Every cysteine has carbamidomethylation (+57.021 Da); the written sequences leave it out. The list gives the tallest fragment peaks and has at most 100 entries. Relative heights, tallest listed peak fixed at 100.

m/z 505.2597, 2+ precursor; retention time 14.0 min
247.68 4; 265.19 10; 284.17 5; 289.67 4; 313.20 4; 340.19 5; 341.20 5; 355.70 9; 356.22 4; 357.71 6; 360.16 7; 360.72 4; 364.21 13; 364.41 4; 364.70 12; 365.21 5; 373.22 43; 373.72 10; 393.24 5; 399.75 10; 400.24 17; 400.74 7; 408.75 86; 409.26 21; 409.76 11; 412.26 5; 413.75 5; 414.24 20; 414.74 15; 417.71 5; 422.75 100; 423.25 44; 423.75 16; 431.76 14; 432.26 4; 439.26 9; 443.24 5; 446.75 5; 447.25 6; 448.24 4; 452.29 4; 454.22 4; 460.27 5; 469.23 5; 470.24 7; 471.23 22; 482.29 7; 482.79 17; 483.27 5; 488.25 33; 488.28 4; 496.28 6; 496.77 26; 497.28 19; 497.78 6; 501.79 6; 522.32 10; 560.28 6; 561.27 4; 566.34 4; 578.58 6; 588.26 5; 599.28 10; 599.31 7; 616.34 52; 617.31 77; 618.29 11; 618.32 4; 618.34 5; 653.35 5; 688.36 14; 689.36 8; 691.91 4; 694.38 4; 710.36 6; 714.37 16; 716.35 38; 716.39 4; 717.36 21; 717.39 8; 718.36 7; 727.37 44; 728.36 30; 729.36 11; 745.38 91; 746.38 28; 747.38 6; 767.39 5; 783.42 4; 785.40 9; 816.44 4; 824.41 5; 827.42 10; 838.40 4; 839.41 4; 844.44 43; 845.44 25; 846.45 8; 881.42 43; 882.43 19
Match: KGGNMKEVF
Est. probability: 0.99
Lower-ranked matches: n/a
PTMs: none | Chemical formula: C44H72N12O13S | Share of listed intensity explained: 41% | Cleavages seen: 8 of 8 | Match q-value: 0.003 | Precursor neutral mass: 1008.505 Da
Peak assignments: b8^2 422.75, b7 745.38, b6 616.34, b7-H2O 727.37, b7^2 373.22, b8 844.44, y8 881.42, b5 488.25, b7 13C 746.38, b8 13C 845.44, b5-NH3 471.23, y8 13C 882.43, b8-NH3 827.42, b6-NH3 599.28, y2 265.19, y4 522.32, b5-H2O 470.24, y5 653.35, y6 767.39, b4-NH3 340.19, y7 824.41

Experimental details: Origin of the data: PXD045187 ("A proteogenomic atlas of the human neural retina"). The biological material was derived from Homo sapiens. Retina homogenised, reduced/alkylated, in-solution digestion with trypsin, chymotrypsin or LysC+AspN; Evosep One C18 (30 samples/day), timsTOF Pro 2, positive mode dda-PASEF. Experimental condition: material: neural retina; clinical group: healthy (no visual impairment). The peptides come from proteins digested with chymotrypsin. The spectra were recorded on timsTOF Pro 2. Fragment masses are of low resolution, good to about 0.5 m/z.